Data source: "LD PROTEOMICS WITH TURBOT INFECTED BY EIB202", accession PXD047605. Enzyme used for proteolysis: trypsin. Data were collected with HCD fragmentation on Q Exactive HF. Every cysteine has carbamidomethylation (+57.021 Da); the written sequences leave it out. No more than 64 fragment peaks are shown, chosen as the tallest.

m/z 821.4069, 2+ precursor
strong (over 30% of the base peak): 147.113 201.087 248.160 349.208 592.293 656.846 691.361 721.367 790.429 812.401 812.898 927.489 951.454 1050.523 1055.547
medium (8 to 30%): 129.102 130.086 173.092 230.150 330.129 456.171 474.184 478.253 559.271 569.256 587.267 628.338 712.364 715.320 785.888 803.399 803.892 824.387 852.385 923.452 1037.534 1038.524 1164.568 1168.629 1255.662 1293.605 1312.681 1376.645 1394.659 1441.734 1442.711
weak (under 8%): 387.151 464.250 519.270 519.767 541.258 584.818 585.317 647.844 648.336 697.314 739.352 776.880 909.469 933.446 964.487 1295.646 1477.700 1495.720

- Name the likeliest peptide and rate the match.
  {"AEEGSLQHVVNETTK": "near certain"}

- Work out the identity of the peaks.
  147.11  y1 +K
248.16  y2 +T
349.21  y3 +T
478.25  y4 +E
592.29  y5 +N
691.36  y6 +V
790.43  y7 +V
927.49  y8 +H
464.25  y8²⁺
1055.55  y9 +Q
1168.63  y10 +L
584.82  y10²⁺
1255.66  y11 +S
628.34  y11²⁺
1312.68  y12 +G
656.85  y12²⁺
1441.73  y13 +E
721.37  y13²⁺
785.89  y14²⁺ +E
201.09  b2 +AE
330.13  b3 +E
387.15  b4 +G
474.18  b5 +S
587.27  b6 +L
715.32  b7 +Q
852.39  b8 +H
951.45  b9 +V
1050.52  b10 +V
1164.57  b11 +N
1293.61  b12 +E
1394.66  b13 +T
129.10  y1-H2O
130.09  y1-NH3
230.15  y2-H2O
1037.53  y9-H2O
1038.52  y9-NH3
519.27  y9-H2O²⁺
519.77  y9-NH3²⁺
647.84  y12-H2O²⁺
648.34  y12-NH3²⁺
712.36  y13-H2O²⁺
776.88  y14-H2O²⁺
456.17  b5-H2O
569.26  b6-H2O
697.31  b7-H2O
933.45  b9-H2O
1376.65  b13-H2O
1477.70  b14-H2O
739.35  b14-H2O²⁺
173.09  a2
559.27  a6
824.39  a8
923.45  a9
812.40  precursor-H2O²⁺
812.90  precursor-NH3²⁺
585.32  y10²⁺ M+1